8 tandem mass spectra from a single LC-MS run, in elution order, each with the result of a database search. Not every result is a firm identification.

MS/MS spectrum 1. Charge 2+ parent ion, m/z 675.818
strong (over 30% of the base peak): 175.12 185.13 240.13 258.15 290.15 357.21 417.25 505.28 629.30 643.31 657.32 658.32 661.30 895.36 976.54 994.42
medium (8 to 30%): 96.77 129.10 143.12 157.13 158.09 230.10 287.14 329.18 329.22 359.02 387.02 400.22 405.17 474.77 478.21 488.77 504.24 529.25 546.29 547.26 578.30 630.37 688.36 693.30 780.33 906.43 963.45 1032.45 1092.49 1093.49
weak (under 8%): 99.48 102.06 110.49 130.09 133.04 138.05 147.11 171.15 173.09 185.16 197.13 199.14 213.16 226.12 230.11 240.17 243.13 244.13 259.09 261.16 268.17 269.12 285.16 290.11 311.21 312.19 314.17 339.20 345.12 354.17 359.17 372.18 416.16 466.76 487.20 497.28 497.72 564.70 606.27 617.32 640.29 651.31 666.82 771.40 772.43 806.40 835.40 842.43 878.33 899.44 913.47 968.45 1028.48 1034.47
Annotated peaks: 147.11 [y1 +K], 478.21 [y5], 606.27 [y6 +Q], 693.30 [y7 +S], 780.33 [y8 +S], 895.36 [y9 +N[+0.9840]], 994.42 [y10 +V], 497.72 [y10²⁺], 1093.49 [y11 +V], 547.26 [y11²⁺], 258.15 [b3 +GSL], 357.21 [b4 +V], 129.10 [y1-H2O], 130.09 [y1-NH3], 290.11 [y2-NH3], 878.33 [y9-NH3], 240.13 [b3-H2O], 339.20 [b4-H2O], 329.22 [a4], 666.82 [precursor-H2O²⁺], 314.17 [int. VVN[+0.9840]], 133.04 [Imm-C(cam)]
Likeliest peptide: GSLVVN[+0.9840]SSQGGGC[+57.0215]K [99%]
Calculated mass: 1349.6245 Da
Order not fixed by the main ion series: G1-L3, G10-C13

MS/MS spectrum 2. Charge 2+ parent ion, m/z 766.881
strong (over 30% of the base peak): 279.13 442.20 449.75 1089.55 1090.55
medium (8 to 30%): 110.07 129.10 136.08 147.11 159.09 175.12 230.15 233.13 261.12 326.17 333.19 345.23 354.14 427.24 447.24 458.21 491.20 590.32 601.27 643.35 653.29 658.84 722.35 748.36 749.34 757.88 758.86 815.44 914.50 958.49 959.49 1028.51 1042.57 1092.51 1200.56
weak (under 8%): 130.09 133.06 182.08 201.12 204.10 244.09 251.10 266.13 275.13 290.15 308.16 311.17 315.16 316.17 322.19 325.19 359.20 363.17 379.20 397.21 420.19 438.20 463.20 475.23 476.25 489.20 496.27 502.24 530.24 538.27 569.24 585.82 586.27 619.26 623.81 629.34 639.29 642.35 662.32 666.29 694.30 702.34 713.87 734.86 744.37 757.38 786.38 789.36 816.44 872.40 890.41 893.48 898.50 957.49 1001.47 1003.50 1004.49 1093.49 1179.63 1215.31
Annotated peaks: 147.11 [y1 +K], 333.19 [y2 +W], 447.24 [y3 +N], 643.35 [y5 +PV], 815.44 [y7 +AT], 914.50 [y8 +V], 1042.57 [y9 +Q], 1179.63 [y10 +H], 590.32 [y10²⁺], 658.84 [y11²⁺ +H], 354.14 [b3 +TDH], 491.20 [b4 +H], 619.26 [b5 +Q], 789.36 [b7 +VA], 890.41 [b8 +T], 1200.56 [b11 +PVN], 129.10 [y1-H2O], 130.09 [y1-NH3], 316.17 [y2-NH3], 872.40 [b8-H2O], 463.20 [a4], 757.88 [precursor-H2O²⁺], 110.07 [Imm-H], 159.09 [Imm-W]
Likeliest peptide: TDHHQVATPVNWK [99%]
Calculated mass: 1531.7532 Da
Order not fixed by the main ion series: T1-D2, P9-V10

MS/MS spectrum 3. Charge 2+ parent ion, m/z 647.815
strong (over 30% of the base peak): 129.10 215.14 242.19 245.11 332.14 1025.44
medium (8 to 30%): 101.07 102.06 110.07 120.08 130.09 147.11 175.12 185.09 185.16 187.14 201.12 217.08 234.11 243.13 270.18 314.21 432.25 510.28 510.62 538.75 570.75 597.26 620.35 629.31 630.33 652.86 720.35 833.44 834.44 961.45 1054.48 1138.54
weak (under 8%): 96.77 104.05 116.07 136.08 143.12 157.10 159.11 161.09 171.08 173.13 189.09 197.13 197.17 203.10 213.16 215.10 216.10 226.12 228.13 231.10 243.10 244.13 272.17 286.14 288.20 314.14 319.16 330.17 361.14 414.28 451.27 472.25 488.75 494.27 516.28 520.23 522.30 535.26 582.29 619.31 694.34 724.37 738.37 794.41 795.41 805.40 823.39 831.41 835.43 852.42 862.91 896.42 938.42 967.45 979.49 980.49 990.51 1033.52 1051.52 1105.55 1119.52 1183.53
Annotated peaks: 147.11 [y1 +K], 694.34 [y6], 823.39 [y7 +E], 938.42 [y8 +D], 1025.44 [y9 +S], 1138.54 [y10 +L], 157.10 [b1 +[+57.0215]-V], 270.18 [b2 +L], 472.25 [b4 +SD], 130.09 [y1-NH3], 961.45 [y9-CH4SO], 129.10 [a1], 242.19 [a2], 102.06 [Imm-E], 104.05 [Imm-M]
Likeliest peptide: [+57.0215]-VLSDESEAM[+15.9949]LK [70%]

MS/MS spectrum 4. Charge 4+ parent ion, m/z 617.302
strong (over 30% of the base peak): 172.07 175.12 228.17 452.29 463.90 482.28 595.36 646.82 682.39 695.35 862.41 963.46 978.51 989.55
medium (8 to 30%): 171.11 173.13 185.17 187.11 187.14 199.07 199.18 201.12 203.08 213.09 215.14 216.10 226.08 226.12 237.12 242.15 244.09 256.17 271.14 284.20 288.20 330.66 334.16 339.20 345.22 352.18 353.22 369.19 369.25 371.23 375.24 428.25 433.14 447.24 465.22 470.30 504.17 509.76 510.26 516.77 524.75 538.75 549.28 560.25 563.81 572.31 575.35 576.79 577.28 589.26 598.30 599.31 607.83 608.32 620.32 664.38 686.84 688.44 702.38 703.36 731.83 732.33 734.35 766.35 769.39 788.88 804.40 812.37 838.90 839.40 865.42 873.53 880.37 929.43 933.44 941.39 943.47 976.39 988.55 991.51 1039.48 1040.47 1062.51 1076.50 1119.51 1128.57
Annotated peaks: 175.12 [y1 +R], 187.11 [y4³⁺ +RPM], 516.77 [y9²⁺], 598.30 [y10²⁺ +Y], 646.82 [y11²⁺ +P], 695.35 [y12²⁺ +P], 463.90 [y12³⁺], 734.35 [y18³⁺], 929.43 [b7], 465.22 [b7²⁺], 1076.50 [b8 +F], 538.75 [b8²⁺], 838.90 [b14²⁺], 686.84 [y12-NH3²⁺], 237.12 [a2], 839.40 [b14²⁺ iso1]
Likeliest peptide: TYLHHYNFPPYSVGETRPMR selected as M+1 [90%]
Calculated mass: 2464.1746 Da
Order not fixed by the main ion series: T1-Y2, L3-N7, S12-G14, E15-T16, R17-M19

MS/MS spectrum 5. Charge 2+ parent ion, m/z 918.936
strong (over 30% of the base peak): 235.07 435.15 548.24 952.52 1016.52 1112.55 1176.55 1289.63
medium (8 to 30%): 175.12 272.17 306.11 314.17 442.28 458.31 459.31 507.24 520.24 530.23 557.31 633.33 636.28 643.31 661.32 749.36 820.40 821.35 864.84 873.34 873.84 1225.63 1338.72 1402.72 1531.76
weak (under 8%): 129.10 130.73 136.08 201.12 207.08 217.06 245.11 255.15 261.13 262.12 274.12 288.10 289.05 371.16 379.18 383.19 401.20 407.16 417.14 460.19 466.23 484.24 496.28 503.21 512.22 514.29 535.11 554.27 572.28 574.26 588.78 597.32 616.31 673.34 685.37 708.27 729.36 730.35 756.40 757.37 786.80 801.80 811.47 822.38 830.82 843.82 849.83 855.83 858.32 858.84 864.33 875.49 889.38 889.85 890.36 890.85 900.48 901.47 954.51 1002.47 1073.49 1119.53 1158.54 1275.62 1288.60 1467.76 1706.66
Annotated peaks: none made
Likeliest peptide: no peptide assigned

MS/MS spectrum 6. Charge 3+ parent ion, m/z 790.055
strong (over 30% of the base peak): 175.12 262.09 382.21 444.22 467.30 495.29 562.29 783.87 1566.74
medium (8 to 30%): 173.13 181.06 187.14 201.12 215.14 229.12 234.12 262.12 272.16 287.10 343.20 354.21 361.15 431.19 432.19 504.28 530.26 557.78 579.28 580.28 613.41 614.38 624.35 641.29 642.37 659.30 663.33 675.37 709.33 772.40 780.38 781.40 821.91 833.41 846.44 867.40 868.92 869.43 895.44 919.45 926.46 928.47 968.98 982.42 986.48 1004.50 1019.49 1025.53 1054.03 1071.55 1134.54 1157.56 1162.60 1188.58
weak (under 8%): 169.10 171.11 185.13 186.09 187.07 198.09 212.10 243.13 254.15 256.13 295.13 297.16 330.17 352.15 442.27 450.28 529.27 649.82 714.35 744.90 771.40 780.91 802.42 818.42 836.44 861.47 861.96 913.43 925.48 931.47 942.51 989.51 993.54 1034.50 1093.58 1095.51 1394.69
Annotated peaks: 175.12 [y1 +R], 869.43 [y7], 926.46 [y8 +G], 1025.53 [y9 +V], 1162.60 [y10 +H], 1566.74 [y13 +PC[+57.0215]F], 783.87 [y13²⁺], 833.41 [y14²⁺ +V], 868.92 [y15²⁺ +A], 925.48 [y16²⁺ +L], 968.98 [y17²⁺ +S], 1004.50 [y18²⁺ +A]
Likeliest peptide: NMNASLAVPC[+57.0215]FHVGYTITTDR selected as M+1 [80%]

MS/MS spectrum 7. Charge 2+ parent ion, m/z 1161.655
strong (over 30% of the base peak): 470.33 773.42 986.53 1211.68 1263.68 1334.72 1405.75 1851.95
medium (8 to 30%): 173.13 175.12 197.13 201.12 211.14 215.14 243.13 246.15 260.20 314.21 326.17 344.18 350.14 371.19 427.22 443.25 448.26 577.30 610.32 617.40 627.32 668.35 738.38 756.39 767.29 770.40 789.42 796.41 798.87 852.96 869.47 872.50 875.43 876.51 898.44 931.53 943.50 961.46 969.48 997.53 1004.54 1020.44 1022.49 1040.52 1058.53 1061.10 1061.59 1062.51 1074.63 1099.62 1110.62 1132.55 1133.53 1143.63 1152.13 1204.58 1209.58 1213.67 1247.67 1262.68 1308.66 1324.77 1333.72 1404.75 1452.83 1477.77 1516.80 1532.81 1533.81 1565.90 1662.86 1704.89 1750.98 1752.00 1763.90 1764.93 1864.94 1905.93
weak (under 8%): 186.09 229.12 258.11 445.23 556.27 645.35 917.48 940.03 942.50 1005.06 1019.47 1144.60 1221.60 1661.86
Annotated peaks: 260.20 [y2 +IK], 470.33 [y4 +PI], 617.40 [y5 +F], 1074.63 [y9], 1211.68 [y10 +H], 1324.77 [y11 +I], 1452.83 [y12 +Q], 1565.90 [y13 +I], 1750.98 [y15 +GQ], 940.03 [y16²⁺ +Q], 1004.54 [y17²⁺ +E], 1061.10 [y18²⁺ +L], 201.12 [b2 +TV], 314.21 [b3 +L], 443.25 [b4 +E], 756.39 [b7 +QGQ], 869.47 [b8 +I], 997.53 [b9 +Q], 1110.62 [b10 +I], 1247.67 [b11 +H], 1477.77 [b13 +TE], 796.41 [b14²⁺ +N], 1704.89 [b15 +I], 852.96 [b15²⁺], 1851.95 [b16 +F], 931.53 [y16-NH3²⁺], 610.32 [b6-H2O], 738.38 [b7-H2O], 917.48 [b16-H2O²⁺], 173.13 [a2], 1152.13 [precursor-H2O²⁺], 371.19 [int. LEQ], 1061.59 [y18²⁺ iso1]
Likeliest peptide: TVLEQGQIQIHTENIFPIIK selected as M+1 [99%]
Calculated mass: 2320.2791 Da
Order not fixed by the main ion series: T1-V2, G6-Q7, T12-E13, P17-I18, I19-K20

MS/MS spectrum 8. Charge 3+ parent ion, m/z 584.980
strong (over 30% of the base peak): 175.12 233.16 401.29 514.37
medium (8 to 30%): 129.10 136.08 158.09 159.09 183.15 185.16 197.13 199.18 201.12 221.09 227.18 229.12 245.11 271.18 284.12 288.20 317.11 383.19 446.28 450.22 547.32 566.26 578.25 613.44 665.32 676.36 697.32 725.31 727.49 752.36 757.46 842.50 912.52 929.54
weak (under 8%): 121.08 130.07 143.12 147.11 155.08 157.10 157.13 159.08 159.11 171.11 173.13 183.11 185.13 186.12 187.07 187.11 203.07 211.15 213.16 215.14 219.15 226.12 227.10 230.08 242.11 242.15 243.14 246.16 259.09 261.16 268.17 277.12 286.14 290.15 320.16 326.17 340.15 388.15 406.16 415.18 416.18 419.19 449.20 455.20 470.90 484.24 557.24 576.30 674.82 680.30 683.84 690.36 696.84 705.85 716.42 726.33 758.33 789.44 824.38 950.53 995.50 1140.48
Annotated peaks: none made
Likeliest peptide: no confident match

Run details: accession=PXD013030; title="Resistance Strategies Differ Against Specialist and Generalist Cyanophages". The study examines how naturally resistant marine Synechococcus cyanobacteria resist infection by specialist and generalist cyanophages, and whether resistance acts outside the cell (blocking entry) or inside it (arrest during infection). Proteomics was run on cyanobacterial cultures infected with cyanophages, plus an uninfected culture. Conditions of this sample: organism: Synechococcus; treatment: cyanophage infection. Enzymatic digestion was performed using trypsin. Fragmentation was carried out by HCD, with Q Exactive as the instrument.